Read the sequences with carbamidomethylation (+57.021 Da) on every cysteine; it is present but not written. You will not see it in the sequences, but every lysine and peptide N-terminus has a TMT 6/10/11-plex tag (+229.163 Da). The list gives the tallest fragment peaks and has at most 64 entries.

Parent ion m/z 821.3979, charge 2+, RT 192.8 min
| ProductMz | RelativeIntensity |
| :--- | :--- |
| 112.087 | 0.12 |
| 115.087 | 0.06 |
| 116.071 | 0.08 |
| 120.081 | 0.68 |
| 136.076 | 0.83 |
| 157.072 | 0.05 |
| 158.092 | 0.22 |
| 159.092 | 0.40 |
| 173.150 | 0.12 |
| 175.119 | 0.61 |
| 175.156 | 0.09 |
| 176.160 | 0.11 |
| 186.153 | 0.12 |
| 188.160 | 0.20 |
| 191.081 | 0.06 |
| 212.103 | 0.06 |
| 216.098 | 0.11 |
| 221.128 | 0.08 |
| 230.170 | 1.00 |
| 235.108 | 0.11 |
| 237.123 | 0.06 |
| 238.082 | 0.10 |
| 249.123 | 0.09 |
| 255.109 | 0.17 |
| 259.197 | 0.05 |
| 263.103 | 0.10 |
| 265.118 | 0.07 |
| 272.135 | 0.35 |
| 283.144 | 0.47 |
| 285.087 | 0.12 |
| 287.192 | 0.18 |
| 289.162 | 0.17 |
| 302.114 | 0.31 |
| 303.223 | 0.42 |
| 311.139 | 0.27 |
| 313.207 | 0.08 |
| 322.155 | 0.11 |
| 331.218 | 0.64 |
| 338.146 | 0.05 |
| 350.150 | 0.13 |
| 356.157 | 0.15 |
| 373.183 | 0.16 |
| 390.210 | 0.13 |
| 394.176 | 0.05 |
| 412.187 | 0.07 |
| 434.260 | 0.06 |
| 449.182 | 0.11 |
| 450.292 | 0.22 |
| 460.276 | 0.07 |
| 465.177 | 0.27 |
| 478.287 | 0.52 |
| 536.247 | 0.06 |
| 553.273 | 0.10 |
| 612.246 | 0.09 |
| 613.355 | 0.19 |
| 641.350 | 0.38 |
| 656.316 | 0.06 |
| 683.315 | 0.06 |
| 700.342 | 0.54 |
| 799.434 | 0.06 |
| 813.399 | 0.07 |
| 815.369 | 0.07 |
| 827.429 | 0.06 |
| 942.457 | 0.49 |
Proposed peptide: TFYWDFYTNR
Assignment confidence: secure
Modified residues: only the fixed ones
Chemical formula: C77[13C]4H105N16[15N]O20
Monoisotopic mass: 1640.7826 Da
Error: -0.8 ppm
From protein: Prolactin-inducible protein (PIP, P12273)
Species: Homo sapiens
Observed mass: 1640.781 Da
Annotation: {"R-NH3 immonium": 112.087, "F immonium": 120.081, "Y immonium": 136.076, "y_1-NH3": 158.092, "W immonium": 159.092, "y_1": 175.119, "int. TN": 216.098, "intact tag": 230.170, "int. DF-CO": 235.108, "int. YT-CO": 237.123, "int. DF": 263.103, "int. YT": 265.118, "y_2-NH3": 272.135, "int. FY-CO": 283.144, "y_2": 289.162, "int. WD": 302.114, "a_1": 303.223, "int. FY": 311.139, "int. YW-CO": 322.155, "b_1": 331.218, "int. YW": 350.150, "y_3-NH3": 373.183, "y_3": 390.210, "int. FYT-H2O": 394.176, "int. FYT": 412.187, "int. WDF": 449.182, "a_2": 450.292, "b_2-H2O": 460.276, "int. YWD": 465.177, "b_2": 478.287, "y_4-NH3": 536.247, "y_4": 553.273, "int. FYWD": 612.246, "a_3": 613.355, "b_3": 641.350, "y_5-NH3": 683.315, "y_5": 700.342, "a_4": 799.434, "y_6": 815.369, "b_4": 827.429, "b_5": 942.457}

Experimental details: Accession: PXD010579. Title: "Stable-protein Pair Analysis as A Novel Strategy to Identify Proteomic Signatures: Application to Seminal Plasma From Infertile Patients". The material is from Homo sapiens. Experimental condition: material: seminal plasma. The proteins underwent trypsin digestion. Instrument used: LTQ Orbitrap Velos. Fragmentation used: HCD.